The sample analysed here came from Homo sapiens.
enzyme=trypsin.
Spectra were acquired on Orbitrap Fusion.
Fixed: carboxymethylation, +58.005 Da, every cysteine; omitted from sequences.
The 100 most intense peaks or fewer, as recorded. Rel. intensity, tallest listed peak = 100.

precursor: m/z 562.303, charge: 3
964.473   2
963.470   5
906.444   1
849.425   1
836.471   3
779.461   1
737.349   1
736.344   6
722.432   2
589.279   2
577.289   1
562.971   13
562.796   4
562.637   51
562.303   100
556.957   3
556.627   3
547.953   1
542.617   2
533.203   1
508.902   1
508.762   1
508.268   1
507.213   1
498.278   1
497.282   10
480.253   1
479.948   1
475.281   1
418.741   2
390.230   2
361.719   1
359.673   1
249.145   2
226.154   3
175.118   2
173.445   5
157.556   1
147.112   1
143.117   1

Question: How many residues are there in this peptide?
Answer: 15 amino acid residues.

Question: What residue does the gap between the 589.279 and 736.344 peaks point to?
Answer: The two peaks differ by 147.065; this matches phenylalanine (F), residue mass 147.068.

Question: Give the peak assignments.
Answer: 175.118 is y1 +R; 497.282 is y4 +PPQ; 249.145 is y4++; 722.432 is y6 +PK; 361.719 is y6++; 779.461 is y7 +G; 390.230 is y7++; 836.471 is y8 +G; 418.741 is y8++; 475.281 is y9++ +L; 589.279 is b5; 736.344 is b6 +F; 849.425 is b7 +L; 906.444 is b8 +G; 963.470 is b9 +G; 480.253 is y4-NH3; 359.673 is b6-H2O++; 556.627 is precursor-NH3+++; 562.303 is precursor+++; 226.154 is internal PK; 556.957 is precursor-NH3+++ iso1; 562.637 is precursor+++ iso1; 562.971 is precursor+++ iso2; 737.349 is b6 iso1; 964.473 is b9 iso1

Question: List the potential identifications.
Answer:
#1 RLCGTFLGGPKPPQR	0.99

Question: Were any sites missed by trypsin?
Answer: 1, C-terminal to R1.

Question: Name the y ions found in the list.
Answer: y1, y4, y6, y7, y8 and y9.

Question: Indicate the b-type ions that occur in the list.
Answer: b5, b6, b7, b8 and b9.

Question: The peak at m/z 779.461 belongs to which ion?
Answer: m/z 779.461 represents y7, namely the last 7 residues (GPKPPQR), charge 1+.